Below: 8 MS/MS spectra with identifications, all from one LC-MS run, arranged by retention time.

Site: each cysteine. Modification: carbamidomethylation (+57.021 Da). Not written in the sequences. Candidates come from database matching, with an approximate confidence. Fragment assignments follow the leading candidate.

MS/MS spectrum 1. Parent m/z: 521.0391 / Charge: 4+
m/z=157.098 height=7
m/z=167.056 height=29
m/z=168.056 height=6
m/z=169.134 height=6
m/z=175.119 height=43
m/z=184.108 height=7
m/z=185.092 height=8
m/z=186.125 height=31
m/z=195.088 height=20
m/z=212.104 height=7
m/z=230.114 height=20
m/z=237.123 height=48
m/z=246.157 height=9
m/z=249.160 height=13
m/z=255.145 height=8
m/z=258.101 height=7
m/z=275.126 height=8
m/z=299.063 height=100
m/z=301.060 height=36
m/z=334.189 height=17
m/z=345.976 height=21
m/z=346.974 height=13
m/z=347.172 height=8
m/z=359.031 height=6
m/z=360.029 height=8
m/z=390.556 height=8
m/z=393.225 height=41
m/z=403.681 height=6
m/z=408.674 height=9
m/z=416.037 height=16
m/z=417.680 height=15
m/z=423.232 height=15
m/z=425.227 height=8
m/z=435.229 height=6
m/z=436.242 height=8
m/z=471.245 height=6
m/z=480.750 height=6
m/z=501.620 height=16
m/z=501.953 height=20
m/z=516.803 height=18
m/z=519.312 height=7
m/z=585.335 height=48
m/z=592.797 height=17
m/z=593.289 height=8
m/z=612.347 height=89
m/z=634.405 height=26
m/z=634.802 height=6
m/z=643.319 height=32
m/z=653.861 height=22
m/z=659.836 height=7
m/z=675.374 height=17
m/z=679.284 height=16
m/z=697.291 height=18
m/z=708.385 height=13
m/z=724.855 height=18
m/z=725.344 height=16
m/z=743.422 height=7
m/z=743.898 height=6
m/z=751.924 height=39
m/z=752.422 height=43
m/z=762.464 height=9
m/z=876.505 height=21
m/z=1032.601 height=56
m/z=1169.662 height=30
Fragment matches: 1032.601 = y(9) | 585.335 = y(10)^2 | 175.119 = y(1) | 752.422 = y(13)^2 13C | 393.225 = y(3) | 751.924 = y(13)^2 | 1169.662 = y(10) | 634.405 = y(5) | 653.861 = y(11)^2 | 876.505 = y(7) | 501.953 = y(13)^3 13C | 230.114 = b(3) | 516.803 = y(9)^2 | 334.189 = int. PVH | 501.620 = y(13)^3 | 762.464 = y(6) | 246.157 = y(2) | 436.242 = y(11)^3 | 390.556 = y(10)^3 | 212.104 = b(3)-H2O | 659.836 = b(13)^2 | 471.245 = int. PVHH
Possible identities:
#1 GATYGKPVHHGVNQIKFAR at M+1 (prob. 0.90)
PTMs: none | Chemical formula: C94H146N30O24 | Share of listed intensity explained: 41%

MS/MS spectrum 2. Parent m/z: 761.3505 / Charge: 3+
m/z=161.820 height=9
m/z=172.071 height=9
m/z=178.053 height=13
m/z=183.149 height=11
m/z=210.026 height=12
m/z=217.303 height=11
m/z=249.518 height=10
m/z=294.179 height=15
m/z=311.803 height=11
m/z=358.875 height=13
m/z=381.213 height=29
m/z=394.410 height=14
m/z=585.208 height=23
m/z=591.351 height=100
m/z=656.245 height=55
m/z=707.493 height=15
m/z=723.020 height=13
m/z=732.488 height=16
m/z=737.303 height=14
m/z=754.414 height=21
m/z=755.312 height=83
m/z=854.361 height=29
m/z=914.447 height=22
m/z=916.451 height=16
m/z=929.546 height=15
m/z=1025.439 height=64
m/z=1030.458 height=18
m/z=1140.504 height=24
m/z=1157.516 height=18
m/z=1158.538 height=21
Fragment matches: 591.351 = y(5) | 755.312 = b(7) | 1025.439 = b(10) | 656.245 = b(6) | 381.213 = y(3) | 1140.504 = y(9)-NH3 | 585.208 = b(5) | 914.447 = y(7) | 754.414 = y(6) | 1157.516 = y(9) | 294.179 = y(2) | 737.303 = b(7)-H2O | 172.071 = int. NG
Possible identities:
#1 ASEHCAVVNGVQDCYPLSFK at M+1 (prob. 0.98)
PTMs: only the fixed ones | Chemical formula: C98H149N27O32S2 | Share of listed intensity explained: 66%

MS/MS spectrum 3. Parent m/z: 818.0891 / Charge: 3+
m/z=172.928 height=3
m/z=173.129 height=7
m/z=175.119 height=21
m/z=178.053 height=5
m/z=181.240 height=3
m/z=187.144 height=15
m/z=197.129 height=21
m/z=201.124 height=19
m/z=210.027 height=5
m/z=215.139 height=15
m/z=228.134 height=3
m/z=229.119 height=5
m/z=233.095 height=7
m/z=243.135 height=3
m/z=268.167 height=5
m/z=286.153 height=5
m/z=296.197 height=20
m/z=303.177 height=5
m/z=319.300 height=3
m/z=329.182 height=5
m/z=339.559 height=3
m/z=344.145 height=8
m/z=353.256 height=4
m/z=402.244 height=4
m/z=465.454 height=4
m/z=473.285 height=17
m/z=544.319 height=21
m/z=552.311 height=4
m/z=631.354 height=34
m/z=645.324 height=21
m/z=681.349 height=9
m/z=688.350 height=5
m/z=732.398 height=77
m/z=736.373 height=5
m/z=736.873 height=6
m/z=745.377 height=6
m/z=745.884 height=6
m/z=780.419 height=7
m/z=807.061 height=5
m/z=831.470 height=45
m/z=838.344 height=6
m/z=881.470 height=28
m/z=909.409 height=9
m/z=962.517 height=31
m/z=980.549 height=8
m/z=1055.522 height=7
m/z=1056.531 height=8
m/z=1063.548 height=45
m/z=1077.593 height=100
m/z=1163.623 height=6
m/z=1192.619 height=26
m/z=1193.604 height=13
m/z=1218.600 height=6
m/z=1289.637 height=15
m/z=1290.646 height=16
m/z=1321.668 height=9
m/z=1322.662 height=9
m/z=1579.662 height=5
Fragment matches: 732.398 = y(7) | 1063.548 = y(10) | 831.470 = y(8) | 631.354 = y(6) | 962.517 = y(9) | 544.319 = y(5) | 645.324 = b(13)^2 | 197.129 = int. LT-H2O | 175.119 = y(1) | 201.124 = int. VT | 473.285 = y(4) | 1290.646 = b(13) 13C | 215.139 = int. LT | 187.144 = int. LT-CO | 1289.637 = b(13) | 1056.531 = b(11) 13C | 233.095 = int. TM | 1055.522 = b(11) | 173.129 = int. VT-CO | 1218.600 = b(12) | 745.884 = b(15)^2 13C | 745.377 = b(15)^2 | 736.873 = b(15)-NH3^2 | 303.177 = y(2) | 736.373 = b(15)-H2O^2 | 268.167 = b(3) | 286.153 = y(2)-NH3 | 329.182 = int. SAAV | 402.244 = y(3) | 228.134 = int. VQ
Possible identities:
#1 LGPLTAKDSGDYAVTMVTSAAVQR at M+1 (prob. 0.99)
PTMs: none | Chemical formula: C105H175N29O36S | Share of listed intensity explained: 61%

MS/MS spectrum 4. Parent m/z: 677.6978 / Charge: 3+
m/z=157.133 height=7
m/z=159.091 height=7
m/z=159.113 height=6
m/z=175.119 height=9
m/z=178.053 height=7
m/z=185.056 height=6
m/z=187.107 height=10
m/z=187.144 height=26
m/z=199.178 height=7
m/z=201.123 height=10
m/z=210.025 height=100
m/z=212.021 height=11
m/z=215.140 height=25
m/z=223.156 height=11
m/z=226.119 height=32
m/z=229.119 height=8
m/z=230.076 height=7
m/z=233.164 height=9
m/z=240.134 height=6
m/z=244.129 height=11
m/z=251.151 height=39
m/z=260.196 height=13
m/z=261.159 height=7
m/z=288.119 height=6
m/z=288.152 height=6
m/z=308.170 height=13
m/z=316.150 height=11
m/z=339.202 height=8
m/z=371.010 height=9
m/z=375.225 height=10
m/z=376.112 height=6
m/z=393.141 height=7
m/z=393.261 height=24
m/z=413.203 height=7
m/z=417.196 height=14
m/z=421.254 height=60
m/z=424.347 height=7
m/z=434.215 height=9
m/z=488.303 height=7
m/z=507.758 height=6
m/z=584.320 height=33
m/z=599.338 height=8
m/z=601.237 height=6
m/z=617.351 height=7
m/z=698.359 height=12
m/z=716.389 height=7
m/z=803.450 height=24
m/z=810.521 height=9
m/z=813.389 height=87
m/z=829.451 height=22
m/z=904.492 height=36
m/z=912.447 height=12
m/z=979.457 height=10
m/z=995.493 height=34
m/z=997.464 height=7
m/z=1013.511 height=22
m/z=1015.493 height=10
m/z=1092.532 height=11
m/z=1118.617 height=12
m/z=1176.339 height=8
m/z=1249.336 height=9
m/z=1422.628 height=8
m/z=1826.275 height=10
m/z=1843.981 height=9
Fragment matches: 813.389 = b(7) | 421.254 = b(4) | 251.151 = b(2) | 904.492 = y(8) | 995.493 = b(9)-H2O | 584.320 = b(5) | 187.144 = int. TL-CO | 215.140 = int. TL | 393.261 = a(4) | 803.450 = y(7) | 1013.511 = b(9) | 417.196 = int. TSVE | 260.196 = y(2) | 308.170 = b(3) | 912.447 = b(8) | 1118.617 = y(10) | 698.359 = b(6) | 223.156 = a(2) | 244.129 = int. DK | 316.150 = int. DVT | 201.123 = int. VT | 187.107 = int. SV | 375.225 = y(3) | 599.338 = y(5)-H2O | 229.119 = int. VE | 617.351 = y(5) | 393.141 = int. YND | 488.303 = y(4) | 230.076 = int. ND | 159.113 = int. SV-CO | 288.152 = int. TSV
Possible identities:
#1 HLGIYNDVTLTSVEIDKL at M+1 (prob. 0.99)
PTMs: none | Chemical formula: C91H148N22O30 | Share of listed intensity explained: 60%

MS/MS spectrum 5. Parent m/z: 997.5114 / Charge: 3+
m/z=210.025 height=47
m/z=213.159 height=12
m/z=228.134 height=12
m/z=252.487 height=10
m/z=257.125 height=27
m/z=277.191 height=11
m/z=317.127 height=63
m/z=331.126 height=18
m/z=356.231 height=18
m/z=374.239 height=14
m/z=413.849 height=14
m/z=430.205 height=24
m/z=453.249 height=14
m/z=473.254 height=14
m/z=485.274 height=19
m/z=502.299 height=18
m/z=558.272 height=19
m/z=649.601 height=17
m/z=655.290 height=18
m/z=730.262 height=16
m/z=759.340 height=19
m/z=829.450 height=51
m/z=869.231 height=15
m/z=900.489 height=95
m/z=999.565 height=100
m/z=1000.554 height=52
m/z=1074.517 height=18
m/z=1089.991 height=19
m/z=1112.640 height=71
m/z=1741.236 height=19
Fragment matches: 999.565 = y(9) | 900.489 = y(8) | 1112.640 = y(10) | 317.127 = b(3) | 829.450 = y(7) | 257.125 = int. QQ | 759.340 = b(7)-NH3 | 485.274 = y(4)-NH3 | 558.272 = b(5) | 356.231 = y(3)-H2O | 502.299 = y(4) | 331.126 = int. QSD | 374.239 = y(3) | 228.134 = int. NL | 213.159 = int. VI
Possible identities:
#1 MANLQFAQGLMNQQSDVIVANNVQQVK at M+2 (prob. 0.85)
#2 another sequence or form (prob. 0.15)
PTMs: none | Chemical formula: C127H210N38O41S2 | Share of listed intensity explained: 64%

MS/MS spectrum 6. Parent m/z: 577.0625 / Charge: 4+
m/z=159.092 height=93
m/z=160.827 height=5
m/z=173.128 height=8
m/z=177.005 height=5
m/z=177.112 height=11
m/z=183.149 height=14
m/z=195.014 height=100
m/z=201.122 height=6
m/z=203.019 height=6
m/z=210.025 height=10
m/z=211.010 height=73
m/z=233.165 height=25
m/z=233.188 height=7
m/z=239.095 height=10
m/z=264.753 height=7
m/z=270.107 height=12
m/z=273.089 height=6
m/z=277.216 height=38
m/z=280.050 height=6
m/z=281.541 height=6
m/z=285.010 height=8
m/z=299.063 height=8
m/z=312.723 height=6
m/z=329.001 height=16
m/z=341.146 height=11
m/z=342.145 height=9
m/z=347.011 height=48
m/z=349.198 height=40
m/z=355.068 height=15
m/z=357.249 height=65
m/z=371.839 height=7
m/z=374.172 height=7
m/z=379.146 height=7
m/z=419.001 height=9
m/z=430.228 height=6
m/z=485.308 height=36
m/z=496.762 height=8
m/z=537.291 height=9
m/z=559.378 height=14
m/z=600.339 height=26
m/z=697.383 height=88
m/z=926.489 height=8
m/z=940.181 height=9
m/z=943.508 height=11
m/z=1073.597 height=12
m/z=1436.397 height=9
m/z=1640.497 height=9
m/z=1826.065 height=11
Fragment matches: 159.092 = W immonium | 697.383 = y(7) | 357.249 = y(3) | 349.198 = y(7)^2 | 485.308 = y(5) | 600.339 = y(6) | 270.107 = int. PDG | 341.146 = int. APDG | 943.508 = b(8) | 926.489 = b(8)-NH3
Possible identities:
#1 ETKKEDLVFIFWAPDGAPLK at M+1 (prob. 0.90)
PTMs: none | Chemical formula: C110H166N24O30 | Share of listed intensity explained: 41%

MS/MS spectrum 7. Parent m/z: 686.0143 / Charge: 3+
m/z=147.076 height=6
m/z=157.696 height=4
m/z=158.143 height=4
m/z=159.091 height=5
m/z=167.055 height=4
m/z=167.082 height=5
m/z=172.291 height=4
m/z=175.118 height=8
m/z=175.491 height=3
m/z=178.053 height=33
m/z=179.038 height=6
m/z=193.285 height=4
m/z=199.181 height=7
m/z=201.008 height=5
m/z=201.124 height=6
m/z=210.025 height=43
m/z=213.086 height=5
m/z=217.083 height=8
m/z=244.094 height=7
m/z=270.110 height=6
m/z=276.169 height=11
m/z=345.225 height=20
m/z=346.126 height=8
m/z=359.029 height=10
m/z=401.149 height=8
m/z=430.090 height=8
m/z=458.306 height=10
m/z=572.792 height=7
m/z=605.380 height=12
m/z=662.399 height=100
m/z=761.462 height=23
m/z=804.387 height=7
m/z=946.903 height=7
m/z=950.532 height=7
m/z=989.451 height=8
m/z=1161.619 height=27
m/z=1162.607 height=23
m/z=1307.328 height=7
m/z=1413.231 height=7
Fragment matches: 662.399 = y(6) | 1161.619 = y(11) | 761.462 = y(7) | 345.225 = y(3) | 605.380 = y(5) | 276.169 = int. FK | 458.306 = y(4) | 401.149 = int. PDGM | 217.083 = int. SE | 175.118 = y(1) | 346.126 = int. SEE | 244.094 = b(3)-H2O | 572.792 = y(11)-NH3^2 | 270.110 = int. PDG | 147.076 = a(2) | 213.086 = int. PD
Possible identities:
#1 SSSEEFKVPDGMVGFIIGR at M+1 (prob. 0.90)
PTMs: none | Chemical formula: C91H143N23O29S | Share of listed intensity explained: 55%

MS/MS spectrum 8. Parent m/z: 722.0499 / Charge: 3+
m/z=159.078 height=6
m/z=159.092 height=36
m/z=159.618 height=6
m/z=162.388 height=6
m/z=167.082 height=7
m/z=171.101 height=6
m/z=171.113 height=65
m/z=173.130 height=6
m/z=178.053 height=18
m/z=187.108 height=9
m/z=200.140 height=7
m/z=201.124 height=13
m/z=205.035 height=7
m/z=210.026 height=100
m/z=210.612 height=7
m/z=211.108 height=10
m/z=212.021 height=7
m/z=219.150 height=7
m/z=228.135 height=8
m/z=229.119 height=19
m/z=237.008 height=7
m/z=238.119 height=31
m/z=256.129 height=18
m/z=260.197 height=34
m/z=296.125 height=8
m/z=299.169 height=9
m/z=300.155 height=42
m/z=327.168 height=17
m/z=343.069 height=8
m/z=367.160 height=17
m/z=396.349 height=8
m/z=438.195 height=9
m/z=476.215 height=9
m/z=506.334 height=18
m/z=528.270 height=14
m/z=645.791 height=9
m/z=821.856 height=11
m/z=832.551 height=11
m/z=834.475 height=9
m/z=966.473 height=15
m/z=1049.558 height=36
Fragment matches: 171.113 = b(2) | 300.155 = b(3) | 1049.558 = y(9) | 260.197 = y(2) | 238.119 = int. PSA-H2O | 256.129 = int. PSA | 506.334 = y(4) | 327.168 = int. PSAA | 528.270 = b(5) | 834.475 = y(7) | 476.215 = int. NDVF
Possible identities:
#1 AVEVEPSAAFLNTNDVFVLK at M+1 (prob. 0.90)
PTMs: none | Chemical formula: C99H155N23O31 | Share of listed intensity explained: 43%

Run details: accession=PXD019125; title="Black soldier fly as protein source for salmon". The origin of the sample is Salmo salar. Sample details: material: skin mucus; time: 7 weeks of feeding. Digestion enzyme: trypsin. MS2 spectra: HCD, acquired on Q Exactive.